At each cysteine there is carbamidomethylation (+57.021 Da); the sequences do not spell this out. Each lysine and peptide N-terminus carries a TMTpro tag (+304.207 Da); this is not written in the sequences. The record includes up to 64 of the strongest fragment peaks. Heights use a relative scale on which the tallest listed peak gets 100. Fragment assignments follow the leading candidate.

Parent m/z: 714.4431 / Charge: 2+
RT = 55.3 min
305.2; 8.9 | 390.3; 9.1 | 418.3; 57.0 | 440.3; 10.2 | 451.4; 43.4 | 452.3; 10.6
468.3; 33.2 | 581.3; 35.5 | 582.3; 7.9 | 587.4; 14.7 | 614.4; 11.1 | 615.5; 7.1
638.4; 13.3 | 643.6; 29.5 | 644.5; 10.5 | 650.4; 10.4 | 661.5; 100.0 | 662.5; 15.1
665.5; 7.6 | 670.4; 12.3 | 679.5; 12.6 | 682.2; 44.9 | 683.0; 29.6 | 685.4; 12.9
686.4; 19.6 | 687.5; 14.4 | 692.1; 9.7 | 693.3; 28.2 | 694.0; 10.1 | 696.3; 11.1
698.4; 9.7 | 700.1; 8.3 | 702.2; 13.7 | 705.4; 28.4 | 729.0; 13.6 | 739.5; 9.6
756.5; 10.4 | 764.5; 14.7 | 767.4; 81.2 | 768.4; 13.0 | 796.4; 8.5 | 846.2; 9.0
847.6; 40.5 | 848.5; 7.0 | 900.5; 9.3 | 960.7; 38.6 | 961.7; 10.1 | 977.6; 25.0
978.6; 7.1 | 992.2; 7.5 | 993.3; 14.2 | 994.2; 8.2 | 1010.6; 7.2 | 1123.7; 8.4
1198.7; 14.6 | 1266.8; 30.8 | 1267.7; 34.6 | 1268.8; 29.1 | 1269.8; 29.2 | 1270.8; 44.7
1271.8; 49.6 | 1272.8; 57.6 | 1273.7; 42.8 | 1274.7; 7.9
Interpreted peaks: y(1) +K = 451.4 | y(3) +PI = 661.5 | y(5) +GE = 847.6 | y(6) +L = 960.7 | b(1) +Y = 468.3 | b(2) +L = 581.3 | b(3) +G = 638.4 | b(4) +E = 767.4 | b(6) +PI = 977.6 | a(1) = 440.3 | a(4) = 739.5 | p-H2O^2 = 705.4 | y(1)+i = 452.3 | b(2)+i = 582.3 | y(3)+i = 662.5 | b(4)+i = 768.4 | y(5)+i = 848.5 | y(6)+i = 961.7 | b(6)+i = 978.6
Assignment: YLGEPIK 95%
PTMs: only the fixed ones
Elemental formula: C55[13C]14H112N10[15N]4O17
Calculated mass: 1426.8681 Da
Mass error: +2.5 ppm
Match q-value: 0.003
Protein match: Beta-galactosidase-1-like protein 2 (GLB1L2, Q8IW92)
Protein positions: 402-408
Species: Homo sapiens
Neutral mass: 1426.872 Da

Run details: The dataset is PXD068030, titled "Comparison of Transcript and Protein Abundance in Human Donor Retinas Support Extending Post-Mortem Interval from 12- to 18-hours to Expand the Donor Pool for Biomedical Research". The sample was taken from Homo sapiens. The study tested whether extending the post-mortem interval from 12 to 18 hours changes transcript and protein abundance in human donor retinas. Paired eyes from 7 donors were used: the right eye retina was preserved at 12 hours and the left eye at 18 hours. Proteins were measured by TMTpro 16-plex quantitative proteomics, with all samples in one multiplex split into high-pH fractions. Sample details: material: retina (macular punch inferior to fovea); mixed in multiplex: post-mortem interval 12 h and 18 h, 7 donors; fraction: high pH fraction 30% acetonitrile. Proteolytic enzyme: trypsin. Tandem mass spectra were obtained on Orbitrap Eclipse by means of CID fragmentation. The fragment scans are low resolution (about ±0.5 m/z).